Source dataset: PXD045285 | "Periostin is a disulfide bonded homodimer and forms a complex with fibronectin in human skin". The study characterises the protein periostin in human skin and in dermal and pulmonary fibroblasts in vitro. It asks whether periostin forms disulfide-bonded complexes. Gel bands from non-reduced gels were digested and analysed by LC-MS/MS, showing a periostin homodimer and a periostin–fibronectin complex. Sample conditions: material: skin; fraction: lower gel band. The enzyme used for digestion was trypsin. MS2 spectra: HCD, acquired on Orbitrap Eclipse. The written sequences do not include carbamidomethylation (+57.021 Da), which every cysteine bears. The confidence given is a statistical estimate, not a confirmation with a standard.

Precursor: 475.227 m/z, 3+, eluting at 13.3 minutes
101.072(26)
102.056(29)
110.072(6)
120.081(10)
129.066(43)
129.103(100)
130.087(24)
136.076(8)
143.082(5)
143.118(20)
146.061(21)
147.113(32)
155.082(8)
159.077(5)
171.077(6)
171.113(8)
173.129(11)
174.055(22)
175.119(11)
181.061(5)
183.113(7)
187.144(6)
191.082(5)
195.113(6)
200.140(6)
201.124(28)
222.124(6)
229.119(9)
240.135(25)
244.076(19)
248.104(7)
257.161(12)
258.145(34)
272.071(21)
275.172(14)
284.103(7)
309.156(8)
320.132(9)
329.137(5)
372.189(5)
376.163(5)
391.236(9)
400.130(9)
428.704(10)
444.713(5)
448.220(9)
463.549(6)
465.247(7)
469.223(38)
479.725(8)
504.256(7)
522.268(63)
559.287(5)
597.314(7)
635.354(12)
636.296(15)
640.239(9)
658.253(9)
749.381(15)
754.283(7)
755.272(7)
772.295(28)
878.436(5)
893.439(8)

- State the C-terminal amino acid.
  K, lysine.

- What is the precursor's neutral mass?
  1422.659 Da [(m/z − 1.00728) × 3].

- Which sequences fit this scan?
  QCEKENLGW[+3.9949]QK
Confidence: 0.90

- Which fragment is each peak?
  a1 at 101.072, Imm-E at 102.056, y1-H2O at 129.103, y1-NH3 at 130.087, y1 at 147.113, y2-H2O at 257.161, y2-NH3 at 258.145, b2-NH3 at 272.071, y2 at 275.172, b5-H2O^2 at 329.137, internal KEN at 372.189, internal GW[+3.9949]Q at 376.163, b3-H2O at 400.130, y3-NH3 at 448.220, y3 at 465.247, precursor-H2O^3 at 469.223, y4-H2O at 504.256, y4 at 522.268, y9-H2O^2 at 559.287, y5 at 635.354, b5-NH3 at 658.253, b6-NH3 at 772.295, y7 at 878.436

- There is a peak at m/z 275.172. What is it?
  The ion y2 gives the peak at m/z 275.172; it corresponds to the last 2 residues (QK), charge 1+.

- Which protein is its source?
  Desmoplakin (DSP, P15924), residues 1147 to 1157.

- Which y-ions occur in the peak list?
  y1, y2, y3, y4, y5 and y7.

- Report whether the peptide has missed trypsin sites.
  1 missed: after K4.